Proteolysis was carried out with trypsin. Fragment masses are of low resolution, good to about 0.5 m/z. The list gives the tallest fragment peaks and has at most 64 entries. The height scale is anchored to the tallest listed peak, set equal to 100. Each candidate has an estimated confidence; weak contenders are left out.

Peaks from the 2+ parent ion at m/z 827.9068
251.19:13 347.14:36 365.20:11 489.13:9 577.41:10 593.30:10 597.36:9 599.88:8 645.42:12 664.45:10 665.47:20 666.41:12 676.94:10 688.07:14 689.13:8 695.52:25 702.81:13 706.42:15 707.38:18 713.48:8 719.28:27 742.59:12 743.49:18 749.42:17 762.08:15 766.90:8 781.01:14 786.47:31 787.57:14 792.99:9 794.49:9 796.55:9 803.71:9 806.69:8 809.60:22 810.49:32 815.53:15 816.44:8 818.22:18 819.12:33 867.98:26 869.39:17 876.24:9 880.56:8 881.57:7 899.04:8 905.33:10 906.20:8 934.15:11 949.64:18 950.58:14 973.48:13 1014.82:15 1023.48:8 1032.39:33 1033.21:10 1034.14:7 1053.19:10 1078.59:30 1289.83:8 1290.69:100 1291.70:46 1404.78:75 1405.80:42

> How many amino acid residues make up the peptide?
15 residues in total.

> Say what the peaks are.
b2 at 251.19, y3 or b3-18 at 347.14, b3 at 365.20, b5 at 577.41, y11(2+) at 597.36, y13(2+) at 702.81, b6 at 706.42, y8 at 786.47, y8 iso1 at 787.57, parent-18(2+) at 819.12, b7 at 869.39, y9 at 949.64, y10 at 1078.59, y12 at 1290.69, y12 iso1 at 1291.70, y13 at 1404.78, y13 iso1 at 1405.80

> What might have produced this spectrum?
HLNPDEYPSLAATAR
Match probability: 0.99

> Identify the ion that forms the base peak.
Assignment for m/z 1290.69: y12, i.e. the last 12 residues (PDEYPSLAATAR), charge 1+.

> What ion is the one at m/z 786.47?
m/z 786.47 is due to y8, that is, the last 8 residues (PSLAATAR), charge 1+.

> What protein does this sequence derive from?
BAT2 N-terminal domain-containing protein (CHLRE_01g013600v5, A0A2K3E5P4), residues 155 to 169.